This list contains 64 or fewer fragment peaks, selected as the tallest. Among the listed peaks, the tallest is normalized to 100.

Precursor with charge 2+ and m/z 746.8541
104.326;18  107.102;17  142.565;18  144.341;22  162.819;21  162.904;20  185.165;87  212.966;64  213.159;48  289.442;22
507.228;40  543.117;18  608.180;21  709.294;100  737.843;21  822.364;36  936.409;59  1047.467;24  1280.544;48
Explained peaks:
507.228,y3 +NW[Dioxidation]R
709.294,y5 +SD
822.364,y6 +I
936.409,y7 +N
1280.544,y10 +TDQ
213.159,b2 +LV
1047.467,y8-NH3
185.165,a2
737.843,precursor-H2O++
Sequences that fit:
- LVTDQNISDNW[Dioxidation]R	0.40
Observed mass: 1491.694 Da

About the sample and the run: The biological source of the sample is Bos taurus. Peptides were generated by digestion with trypsin. The instrument in this experiment was Q Exactive HF.